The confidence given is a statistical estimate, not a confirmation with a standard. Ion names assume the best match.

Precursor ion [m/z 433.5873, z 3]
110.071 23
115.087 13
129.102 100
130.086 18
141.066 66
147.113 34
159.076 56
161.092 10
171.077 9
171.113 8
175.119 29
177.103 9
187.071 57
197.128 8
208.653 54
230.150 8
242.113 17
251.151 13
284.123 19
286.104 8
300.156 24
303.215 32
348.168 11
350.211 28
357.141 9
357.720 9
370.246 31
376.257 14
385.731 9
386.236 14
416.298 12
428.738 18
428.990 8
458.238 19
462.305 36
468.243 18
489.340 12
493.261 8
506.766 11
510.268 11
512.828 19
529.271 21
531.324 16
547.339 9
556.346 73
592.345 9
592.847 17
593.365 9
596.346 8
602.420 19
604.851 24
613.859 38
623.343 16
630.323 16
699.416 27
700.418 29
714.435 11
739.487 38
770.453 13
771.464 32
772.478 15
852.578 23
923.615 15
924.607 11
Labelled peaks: 147.113: y1 +K, 376.257: y3 +TK, 489.340: y4 +L, 602.420: y5 +L, 739.487: y6 +H, 370.246: y6++, 852.578: y7 +L, 923.615: y8 +A, 462.305: y8++, 512.828: y9++ +T, 556.346: y10++ +S, 613.859: y11++ +D, 187.071: b2 +AD, 129.102: y1-H2O, 130.086: y1-NH3, 547.339: y10-H2O++, 604.851: y11-H2O++, 357.141: b4-H2O, 159.076: a2, 110.071: imm H
Candidate: ADSTALHLLTKK via the M+1 peak, probability 0.90
Mods: none | Molecular formula: C57H100N16O18 | Measured neutral mass: 1297.740 Da (M+1 peak)

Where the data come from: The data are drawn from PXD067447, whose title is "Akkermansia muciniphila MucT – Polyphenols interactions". Sample from Akkermansia muciniphila ATCC BAA-835. Protease: trypsin. Data were collected with HCD fragmentation on Orbitrap Exploris 480.